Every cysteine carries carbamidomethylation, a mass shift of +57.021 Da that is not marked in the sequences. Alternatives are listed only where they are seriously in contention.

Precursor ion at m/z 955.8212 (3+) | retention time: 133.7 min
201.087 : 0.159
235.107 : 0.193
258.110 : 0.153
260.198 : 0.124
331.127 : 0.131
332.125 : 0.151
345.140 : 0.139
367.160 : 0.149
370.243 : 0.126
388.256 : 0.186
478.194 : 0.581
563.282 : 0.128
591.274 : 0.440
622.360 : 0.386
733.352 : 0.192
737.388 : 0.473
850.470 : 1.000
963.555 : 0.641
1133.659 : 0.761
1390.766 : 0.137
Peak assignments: internal-AE at 201.087; b2 at 235.107; internal-QE at 258.110; y2 at 260.198; internal-SDQ at 331.127; b3-18 at 332.125; internal-SQE at 345.140; y3-18 at 370.243; y3 at 388.256; b4 at 478.194; a5 at 563.282; b5 at 591.274; y5 at 622.360; b7 at 733.352; y6 at 737.388; y7 at 850.470; y8 at 963.555; y10 at 1133.659; y12 at 1390.766
Peptide: FSDQIAADVSQELAEQGLILDSFQIK [high, 90%]
Mods: none; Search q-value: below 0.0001; Precursor neutral mass: 2864.442 Da

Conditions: Sampled organism(s): Microbacterium sp. The proteins had been digested by trypsin. Acquisition instrument: Q Exactive HF.